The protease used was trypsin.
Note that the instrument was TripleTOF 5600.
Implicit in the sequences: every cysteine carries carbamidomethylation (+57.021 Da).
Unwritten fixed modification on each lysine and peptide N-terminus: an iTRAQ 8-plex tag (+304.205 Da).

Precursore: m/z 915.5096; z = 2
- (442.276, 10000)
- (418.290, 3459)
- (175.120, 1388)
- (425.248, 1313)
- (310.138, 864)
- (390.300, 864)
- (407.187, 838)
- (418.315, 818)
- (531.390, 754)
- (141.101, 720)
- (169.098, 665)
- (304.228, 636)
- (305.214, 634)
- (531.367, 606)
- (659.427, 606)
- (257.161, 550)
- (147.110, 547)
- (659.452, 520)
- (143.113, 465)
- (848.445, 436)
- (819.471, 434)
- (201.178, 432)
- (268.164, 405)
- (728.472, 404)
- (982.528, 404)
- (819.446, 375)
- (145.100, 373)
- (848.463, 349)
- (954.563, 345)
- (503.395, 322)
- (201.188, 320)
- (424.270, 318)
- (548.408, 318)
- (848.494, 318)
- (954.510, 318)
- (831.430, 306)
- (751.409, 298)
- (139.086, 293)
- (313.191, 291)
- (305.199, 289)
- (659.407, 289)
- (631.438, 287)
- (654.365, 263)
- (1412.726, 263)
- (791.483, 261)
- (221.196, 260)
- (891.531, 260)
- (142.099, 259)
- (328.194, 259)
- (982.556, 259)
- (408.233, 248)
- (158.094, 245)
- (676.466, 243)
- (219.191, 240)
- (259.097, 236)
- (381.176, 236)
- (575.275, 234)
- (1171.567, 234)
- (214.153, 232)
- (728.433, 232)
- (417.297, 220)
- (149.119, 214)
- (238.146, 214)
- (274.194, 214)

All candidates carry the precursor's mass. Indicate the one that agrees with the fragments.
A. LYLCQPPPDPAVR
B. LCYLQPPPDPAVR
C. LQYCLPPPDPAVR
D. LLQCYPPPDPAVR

(D)
Matches among the b and y ions: 8 for A, 8 for B, 8 for C and 12 for D.

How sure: secure
Fragment assignments:
ion	m/z
internal-PA-CO	141.101
y1-NH3	158.094
internal-PA	169.098
y1	175.120
y2-NH3	257.161
internal-PAV	268.164
intact tag	305.214
internal-PPD	310.138
y3-NH3	328.194
internal-PDPA	381.176
a1	390.300
b1	418.290
y4-H2O	424.270
y4-NH3	425.248
y4	442.276
a2	503.395
b2	531.390
a3	631.438
y6	654.365
b3	659.427
y7	751.409
b4	819.471
y8-NH3	831.430
y8	848.463
b5	982.528
y10	1171.567
y12	1412.726